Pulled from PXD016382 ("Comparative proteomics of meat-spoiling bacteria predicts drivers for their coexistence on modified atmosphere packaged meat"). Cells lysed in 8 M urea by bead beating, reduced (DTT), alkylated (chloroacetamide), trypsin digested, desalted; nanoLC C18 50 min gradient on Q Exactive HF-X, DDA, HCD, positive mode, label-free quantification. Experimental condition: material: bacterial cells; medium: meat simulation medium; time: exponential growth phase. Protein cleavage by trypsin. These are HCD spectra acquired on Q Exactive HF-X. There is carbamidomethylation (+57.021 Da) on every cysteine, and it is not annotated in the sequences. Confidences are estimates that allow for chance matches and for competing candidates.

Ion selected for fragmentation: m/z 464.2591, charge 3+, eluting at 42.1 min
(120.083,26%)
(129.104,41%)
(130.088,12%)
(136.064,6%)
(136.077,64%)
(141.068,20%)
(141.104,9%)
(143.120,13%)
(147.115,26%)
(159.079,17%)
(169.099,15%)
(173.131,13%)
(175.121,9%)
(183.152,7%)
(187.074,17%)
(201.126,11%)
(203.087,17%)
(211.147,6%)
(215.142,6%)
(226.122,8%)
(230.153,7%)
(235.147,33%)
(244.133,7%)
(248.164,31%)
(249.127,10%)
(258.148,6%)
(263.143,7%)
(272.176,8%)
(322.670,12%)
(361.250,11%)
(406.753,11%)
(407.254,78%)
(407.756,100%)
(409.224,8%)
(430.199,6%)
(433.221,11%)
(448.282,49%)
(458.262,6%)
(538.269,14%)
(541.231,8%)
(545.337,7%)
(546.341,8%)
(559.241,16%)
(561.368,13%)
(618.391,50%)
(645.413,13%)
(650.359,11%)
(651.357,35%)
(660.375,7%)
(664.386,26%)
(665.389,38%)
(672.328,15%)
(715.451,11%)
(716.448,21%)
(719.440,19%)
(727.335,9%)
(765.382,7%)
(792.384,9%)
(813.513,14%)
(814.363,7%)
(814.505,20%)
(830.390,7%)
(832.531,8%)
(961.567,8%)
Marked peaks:
- y1-18, 129.104
- y1-17, 130.088
- y1, 147.115
- a2, 159.079
- internal-LS-28, 173.131
- b2, 187.074
- internal-LS, 201.126
- internal-LT, 215.142
- y2-18, 230.153
- internal-DK, 244.133
- y2, 248.164
- internal-KE, 258.148
- y3, 361.250
- b4, 430.199
- y4, 448.282
- b5-18, 541.231
- y10^2, 545.337
- b5, 559.241
- y5, 561.368
- y6, 618.391
- y12-18^2, 651.357
- b6, 672.328
- y7, 719.440
- y8, 832.531
- y9, 961.567
Likeliest peptide: ADDKELTGLSLTK
Assignment confidence: very strong
PTMs: none
Formula: C59H103N15O23
Precursor mass error: +14.6 ppm
Intensity explained: 38%
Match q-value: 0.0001
From protein: S41 family peptidase (RAK27_17835, A0AAW9JUJ5)
Location: 166-178
Protein's organism: Carnobacterium maltaromaticum
Observed mass: 1389.755 Da
Order taken from the database: A1-D2